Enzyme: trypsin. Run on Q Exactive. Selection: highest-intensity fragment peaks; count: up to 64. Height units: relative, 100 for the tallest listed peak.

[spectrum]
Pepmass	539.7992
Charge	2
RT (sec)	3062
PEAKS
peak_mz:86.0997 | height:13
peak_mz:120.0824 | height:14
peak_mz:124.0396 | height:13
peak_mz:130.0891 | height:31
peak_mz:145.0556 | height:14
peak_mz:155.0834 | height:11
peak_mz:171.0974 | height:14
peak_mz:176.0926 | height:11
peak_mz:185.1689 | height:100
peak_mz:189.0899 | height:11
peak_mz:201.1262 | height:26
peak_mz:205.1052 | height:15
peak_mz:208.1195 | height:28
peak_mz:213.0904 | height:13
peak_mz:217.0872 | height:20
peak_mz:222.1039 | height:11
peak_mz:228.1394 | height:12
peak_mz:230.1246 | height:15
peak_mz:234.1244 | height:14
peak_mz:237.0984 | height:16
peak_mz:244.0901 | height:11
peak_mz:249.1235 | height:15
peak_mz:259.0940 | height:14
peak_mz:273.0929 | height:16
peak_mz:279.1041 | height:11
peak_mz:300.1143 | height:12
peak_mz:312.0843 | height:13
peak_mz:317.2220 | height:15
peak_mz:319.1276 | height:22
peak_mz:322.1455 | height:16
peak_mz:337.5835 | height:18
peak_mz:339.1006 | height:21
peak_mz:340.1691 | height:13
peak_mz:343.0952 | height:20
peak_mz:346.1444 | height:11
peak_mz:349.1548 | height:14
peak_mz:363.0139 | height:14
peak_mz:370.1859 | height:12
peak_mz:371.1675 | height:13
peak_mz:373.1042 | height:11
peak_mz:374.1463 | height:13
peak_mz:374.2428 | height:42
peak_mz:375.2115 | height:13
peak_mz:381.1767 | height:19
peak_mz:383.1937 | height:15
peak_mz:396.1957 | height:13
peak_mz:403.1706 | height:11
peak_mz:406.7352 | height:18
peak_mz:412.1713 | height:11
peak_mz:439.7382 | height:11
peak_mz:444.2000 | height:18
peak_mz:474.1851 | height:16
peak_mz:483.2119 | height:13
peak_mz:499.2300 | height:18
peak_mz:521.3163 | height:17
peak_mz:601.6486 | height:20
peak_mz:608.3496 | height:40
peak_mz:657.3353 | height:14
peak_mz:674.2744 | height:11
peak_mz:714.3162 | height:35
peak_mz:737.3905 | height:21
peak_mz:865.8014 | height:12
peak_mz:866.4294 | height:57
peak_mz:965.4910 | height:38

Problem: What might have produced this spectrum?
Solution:
1) IVEESFGGIK 99%

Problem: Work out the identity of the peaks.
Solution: 317.22 (y3), 374.24 (y4), 521.32 (y5), 608.35 (y6), 737.39 (y7), 866.43 (y8), 965.49 (y9), 130.09 (y1-NH3), 86.10 (a1), 185.17 (a2), 228.14 (internal-GGI), 349.15 (internal-SFGG), 375.21 (internal-FGGI), 120.08 (F immonium)

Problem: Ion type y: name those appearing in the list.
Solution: y3, y4, y5, y6, y7, y8 and y9.

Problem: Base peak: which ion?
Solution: The ion a2 accounts for m/z 185.1689: the first 2 residues (IV), charge 1+, minus CO.

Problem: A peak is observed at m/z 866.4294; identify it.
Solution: The peak at m/z 866.4294 belongs to y8, i.e. the last 8 residues (EESFGGIK), charge 1+.

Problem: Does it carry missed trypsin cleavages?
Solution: No.